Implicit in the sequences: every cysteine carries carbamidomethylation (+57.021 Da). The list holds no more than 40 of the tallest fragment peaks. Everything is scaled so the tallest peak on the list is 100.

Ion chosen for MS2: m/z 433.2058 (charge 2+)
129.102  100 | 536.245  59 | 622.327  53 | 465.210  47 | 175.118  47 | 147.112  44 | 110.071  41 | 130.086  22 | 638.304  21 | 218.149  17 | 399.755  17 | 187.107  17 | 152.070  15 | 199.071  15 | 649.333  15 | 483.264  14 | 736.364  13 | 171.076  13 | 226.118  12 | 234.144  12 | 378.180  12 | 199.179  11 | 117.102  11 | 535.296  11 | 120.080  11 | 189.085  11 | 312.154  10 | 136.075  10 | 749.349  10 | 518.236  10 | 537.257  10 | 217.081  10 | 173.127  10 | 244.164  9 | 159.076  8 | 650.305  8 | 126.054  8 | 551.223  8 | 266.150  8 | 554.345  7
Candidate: ESLASCAK
Posterior probability: 99%
PTMs: only the fixed ones | Elemental formula: C34H60N10O14S | Monoisotopic mass: 864.4011 Da | Error: -4.7 ppm | Share of listed intensity explained: 49% | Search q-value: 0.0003 | Precursor neutral mass: 864.397 Da | Order not fixed by the main ion series: none
Assignments:
ion	m/z
y1-18	129.102
y5	536.245
y4	465.210
y1	147.112
y1-17	130.086
y2	218.149
b2-18	199.071
y6	649.333
y7	736.364
y3	378.180
a2	189.085
b3-18	312.154
y5-18	518.236
b2	217.081

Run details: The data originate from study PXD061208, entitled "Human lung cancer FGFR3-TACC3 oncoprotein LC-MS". Biological source: Homo sapiens. The sample: strain: A549; material: cell lysate immunoprecipitate; extract: anti-FLAG immunoprecipitation. Enzyme used for proteolysis: trypsin. For these measurements the instrument was Orbitrap Exploris 480 and fragmentation was done by HCD.